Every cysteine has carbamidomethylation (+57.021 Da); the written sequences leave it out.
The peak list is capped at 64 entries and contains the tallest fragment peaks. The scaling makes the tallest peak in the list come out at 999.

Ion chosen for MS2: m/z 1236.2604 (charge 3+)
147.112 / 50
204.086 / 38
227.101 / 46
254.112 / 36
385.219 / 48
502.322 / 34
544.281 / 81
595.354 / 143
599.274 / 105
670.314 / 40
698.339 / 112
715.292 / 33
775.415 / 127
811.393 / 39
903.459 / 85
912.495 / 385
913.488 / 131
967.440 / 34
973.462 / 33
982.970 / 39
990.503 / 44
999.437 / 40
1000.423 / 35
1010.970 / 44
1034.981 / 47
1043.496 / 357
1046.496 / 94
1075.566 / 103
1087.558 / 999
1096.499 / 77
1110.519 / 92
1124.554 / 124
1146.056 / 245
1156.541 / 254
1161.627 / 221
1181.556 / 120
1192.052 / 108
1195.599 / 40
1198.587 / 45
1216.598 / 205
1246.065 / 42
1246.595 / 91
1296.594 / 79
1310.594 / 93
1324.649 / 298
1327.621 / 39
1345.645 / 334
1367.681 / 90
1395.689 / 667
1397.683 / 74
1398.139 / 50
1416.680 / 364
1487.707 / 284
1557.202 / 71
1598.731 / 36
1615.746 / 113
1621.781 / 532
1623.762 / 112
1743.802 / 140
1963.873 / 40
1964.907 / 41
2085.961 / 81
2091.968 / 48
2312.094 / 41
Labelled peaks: 147.112 -> y(1)+ | 502.322 -> y(4)+ | 775.415 -> y(7)+ | 903.459 -> y(9)+ | 990.503 -> y(10)+ | 1087.558 -> y(11)+ | 544.281 -> y(11)++ | 1216.598 -> y(12)+ | 1345.645 -> y(13)+ | 1416.680 -> y(14)+ | 1487.707 -> y(15)+ | 1615.746 -> y(16)+ | 1743.802 -> y(18)+ | 2085.961 -> y(22)+ | 1043.496 -> y(22)++ | 2312.094 -> y(24)+ | 1156.541 -> y(24)++ | 1192.052 -> y(25)++ | 1398.139 -> y(29)++ | 385.219 -> b(3)+ | 595.354 -> b(5)+ | 912.495 -> b(8)+ | 1124.554 -> b(10)+ | 1195.599 -> b(11)+ | 1324.649 -> b(12)+ | 1395.689 -> b(13)+ | 698.339 -> b(13)++ | 1621.781 -> b(15)+ | 811.393 -> b(15)++ | 1010.970 -> b(20)++ | 2091.968 -> b(21)+ | 1046.496 -> b(21)++ | 1110.519 -> b(22)++ | 1146.056 -> b(23)++ | 1181.556 -> b(24)++ | 1246.065 -> b(25)++ | 1310.594 -> b(26)++ | 1198.587 -> y(12)-H2O+ | 1327.621 -> y(13)-H2O+ | 1598.731 -> y(16)-NH3+ | 1034.981 -> y(22)-NH3++ | 973.462 -> b(19)-H2O++ | 1367.681 -> a(13)+ | 227.101 -> int(PE)
Top candidate: VERPLPGYPDAEAPEPSSAGAQAAEEPSGAGSEELIK
Estimated confidence: very strong
Elemental formula: C159H248N42O60; Calculated mass: 3705.7646 Da; Organism: Homo sapiens; Precursor neutral mass: 3705.759 Da; Stretches of unproven order: V1-R3, P4-L5, P6-Y8, P9-D10, P14-E15, P16-A19, G29-A30, G31-E33, E34-I36

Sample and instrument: Source organism: Homo sapiens. Sample details: fraction: 08. For these spectra the fragmentation method was HCD.